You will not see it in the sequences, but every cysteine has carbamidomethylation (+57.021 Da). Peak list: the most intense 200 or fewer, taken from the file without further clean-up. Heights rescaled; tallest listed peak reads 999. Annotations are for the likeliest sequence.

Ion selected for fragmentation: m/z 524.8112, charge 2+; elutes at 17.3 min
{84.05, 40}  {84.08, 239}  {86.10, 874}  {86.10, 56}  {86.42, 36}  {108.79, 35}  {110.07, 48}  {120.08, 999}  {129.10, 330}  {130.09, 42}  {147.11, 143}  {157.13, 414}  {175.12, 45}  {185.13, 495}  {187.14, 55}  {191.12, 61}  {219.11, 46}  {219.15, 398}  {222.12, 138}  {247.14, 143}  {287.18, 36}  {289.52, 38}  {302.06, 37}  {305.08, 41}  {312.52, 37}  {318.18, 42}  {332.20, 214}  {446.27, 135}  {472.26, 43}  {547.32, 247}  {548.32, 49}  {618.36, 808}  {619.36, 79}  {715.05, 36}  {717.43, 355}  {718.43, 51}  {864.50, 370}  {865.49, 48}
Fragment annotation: 147.11 y1, 446.27 y5, 547.32 y6, 618.36 y7, 717.43 y8, 864.50 y9, 185.13 b2, 332.20 b3, 129.10 y1-H2O, 130.09 y1-NH3, 157.13 a2, 191.12 AF-CO internal, 219.11 AF internal, 219.15 FV-CO internal, 247.14 FV internal, 318.18 AFV internal, 84.08 Imm-K-NH3, 86.10 Imm-L/I, 120.08 Imm-F, 548.32 y6 13C, 619.36 y7 13C, 718.43 y8 13C
Proposed peptides:
* LAFVATGGGKK - 99%
Intensity explained: 89% | Bonds covered: 6 of 10 | Species: Sordaria macrospora

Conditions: Sample species: Sordaria macrospora. Recorded for this sample: genotype: wild type; medium: SWG medium. Digestion was done with trypsin. Instrument and fragmentation method: Q Exactive HF, HCD.